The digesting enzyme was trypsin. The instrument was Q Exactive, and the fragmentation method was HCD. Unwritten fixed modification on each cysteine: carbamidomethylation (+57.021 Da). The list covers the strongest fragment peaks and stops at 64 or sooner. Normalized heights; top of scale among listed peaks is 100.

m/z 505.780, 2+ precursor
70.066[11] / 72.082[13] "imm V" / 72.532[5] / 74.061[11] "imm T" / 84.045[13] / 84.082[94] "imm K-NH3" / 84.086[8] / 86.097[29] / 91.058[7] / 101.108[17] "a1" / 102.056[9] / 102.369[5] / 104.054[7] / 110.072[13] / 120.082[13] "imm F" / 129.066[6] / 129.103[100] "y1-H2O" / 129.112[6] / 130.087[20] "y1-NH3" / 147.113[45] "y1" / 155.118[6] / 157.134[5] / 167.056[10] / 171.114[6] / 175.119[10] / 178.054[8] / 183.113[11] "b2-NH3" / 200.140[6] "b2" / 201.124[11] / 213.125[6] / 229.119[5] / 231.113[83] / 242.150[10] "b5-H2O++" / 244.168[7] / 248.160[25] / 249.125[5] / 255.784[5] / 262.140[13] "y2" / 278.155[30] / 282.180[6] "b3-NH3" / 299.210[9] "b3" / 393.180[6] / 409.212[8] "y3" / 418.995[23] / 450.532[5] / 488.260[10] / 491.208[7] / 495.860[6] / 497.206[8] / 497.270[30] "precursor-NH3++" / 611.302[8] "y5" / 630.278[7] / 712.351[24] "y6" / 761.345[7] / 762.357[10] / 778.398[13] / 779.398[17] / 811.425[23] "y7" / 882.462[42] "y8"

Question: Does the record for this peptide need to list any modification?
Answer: No reportable modification.

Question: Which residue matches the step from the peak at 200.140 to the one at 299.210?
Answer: gap=99.070; residue=valine (V); residue mass=99.068

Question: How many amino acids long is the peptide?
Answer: Residues: 9.

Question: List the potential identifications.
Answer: KAVTTTFDK
Estimated confidence: 99%
Close rivals: none